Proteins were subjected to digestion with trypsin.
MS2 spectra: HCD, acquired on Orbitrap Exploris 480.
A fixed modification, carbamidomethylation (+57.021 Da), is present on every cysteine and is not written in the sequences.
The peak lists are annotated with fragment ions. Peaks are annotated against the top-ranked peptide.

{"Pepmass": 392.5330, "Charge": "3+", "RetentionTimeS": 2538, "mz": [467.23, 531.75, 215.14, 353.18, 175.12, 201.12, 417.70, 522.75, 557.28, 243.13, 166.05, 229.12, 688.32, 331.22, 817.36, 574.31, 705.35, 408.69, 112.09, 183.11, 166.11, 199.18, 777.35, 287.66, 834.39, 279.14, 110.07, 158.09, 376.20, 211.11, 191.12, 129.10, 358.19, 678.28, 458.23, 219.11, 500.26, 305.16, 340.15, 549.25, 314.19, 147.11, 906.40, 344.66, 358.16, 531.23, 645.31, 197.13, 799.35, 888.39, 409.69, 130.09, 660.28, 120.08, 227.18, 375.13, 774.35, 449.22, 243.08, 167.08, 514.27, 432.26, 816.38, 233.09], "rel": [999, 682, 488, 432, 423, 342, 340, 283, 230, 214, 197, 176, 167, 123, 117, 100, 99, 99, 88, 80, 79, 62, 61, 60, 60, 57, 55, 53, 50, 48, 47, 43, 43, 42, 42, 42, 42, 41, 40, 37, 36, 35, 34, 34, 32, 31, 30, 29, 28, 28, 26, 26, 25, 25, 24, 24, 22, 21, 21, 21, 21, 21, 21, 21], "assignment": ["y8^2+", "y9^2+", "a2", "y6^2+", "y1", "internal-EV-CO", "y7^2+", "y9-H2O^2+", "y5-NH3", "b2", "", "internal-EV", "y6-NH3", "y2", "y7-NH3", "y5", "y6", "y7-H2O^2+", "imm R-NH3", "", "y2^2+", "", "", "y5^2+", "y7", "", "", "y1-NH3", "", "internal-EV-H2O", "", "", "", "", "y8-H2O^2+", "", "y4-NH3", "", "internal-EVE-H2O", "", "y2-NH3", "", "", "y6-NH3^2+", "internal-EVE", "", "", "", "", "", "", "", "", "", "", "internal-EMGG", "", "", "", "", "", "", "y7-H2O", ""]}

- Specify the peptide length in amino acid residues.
  Residue count: 10.

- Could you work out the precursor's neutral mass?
  Take the m/z, subtract 1.00728, multiply what remains by 3, and you get 1174.577 Da.

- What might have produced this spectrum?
  LEVEMGGERR
Match confidence: firm, 99%
Competing matches: none found

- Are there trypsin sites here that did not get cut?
  No cut occurred after R9, so the count is 1.

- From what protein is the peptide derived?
  Methionine--tRNA ligase (metG, A0A857DEP2), residues 591 to 600.

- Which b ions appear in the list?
  b2.